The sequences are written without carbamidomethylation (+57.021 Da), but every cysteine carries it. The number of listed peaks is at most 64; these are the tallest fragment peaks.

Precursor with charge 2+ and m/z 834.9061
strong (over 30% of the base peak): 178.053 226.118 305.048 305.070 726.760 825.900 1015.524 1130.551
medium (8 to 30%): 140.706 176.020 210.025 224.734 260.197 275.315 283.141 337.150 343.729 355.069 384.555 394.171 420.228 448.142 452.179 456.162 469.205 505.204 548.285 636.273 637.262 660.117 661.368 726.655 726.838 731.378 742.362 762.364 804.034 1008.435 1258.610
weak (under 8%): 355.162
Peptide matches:
- QGPQQDPQELQCIK (0.99)
Modified residues: only the fixed ones; Elemental formula: C69H113N21O25S; Calculated monoisotopic mass: 1667.7937 Da; Precursor error: +2.4 ppm; Bonds covered: 9 of 13; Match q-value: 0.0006; Species: Mus musculus; Neutral mass: 1667.798 Da
Matched peaks: y2 260.197; y3 420.228; y4 548.285; y5 661.368; y8 1015.524; y9 1130.551; y10 1258.610; y12²⁺ 742.362; b3 283.141; b9 1008.435; y13-NH3²⁺ 762.364; b4-NH3 394.171; b6-H2O 636.273; b6-NH3 637.262; p-H2O²⁺ 825.900; PQ internal 226.118; PQE-H2O internal 337.150; PQE internal 355.162; PQQD internal 469.205

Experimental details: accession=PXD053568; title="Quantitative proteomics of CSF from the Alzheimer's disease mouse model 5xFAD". The sample derives from Mus musculus. Sample details: material: cerebrospinal fluid. The peptides come from proteins digested with trypsin. Fragmentation was carried out by HCD, with Q Exactive HF as the instrument.